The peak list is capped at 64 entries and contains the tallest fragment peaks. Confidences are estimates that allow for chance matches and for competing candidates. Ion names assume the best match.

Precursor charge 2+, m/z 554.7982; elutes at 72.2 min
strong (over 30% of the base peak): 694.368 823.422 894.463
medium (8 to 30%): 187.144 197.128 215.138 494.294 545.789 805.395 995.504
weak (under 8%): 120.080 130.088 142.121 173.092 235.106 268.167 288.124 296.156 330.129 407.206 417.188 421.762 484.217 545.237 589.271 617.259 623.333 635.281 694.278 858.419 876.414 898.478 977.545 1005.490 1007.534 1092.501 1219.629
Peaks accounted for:
  494.29 y4
  623.33 y5 +E
  694.37 y6 +A
  823.42 y7 +E
  894.46 y8 +A
  995.50 y9 +T
  215.14 b2 +LT
  130.09 y1-NH3
  805.40 y7-H2O
  197.13 b2-H2O
  268.17 b3-H2O
  187.14 a2
  545.79 parent-H2O++
  173.09 internal TA
  235.11 internal SF
  330.13 internal EAE
  120.08 imm. F
Peptide: LTAEAESFLK
Confidence: confident, 99%
Calculated mass: 1107.5812 Da; Mass error: +0.6 ppm; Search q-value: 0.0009; Organism: Arabidopsis thaliana

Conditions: This one is from Arabidopsis thaliana. Phosphopeptide-enriched protein digests from Arabidopsis plants analysed by LC-MS/MS on a TripleTOF 5600. Protease: trypsin. The experiment used TripleTOF 5600 as its mass spectrometer.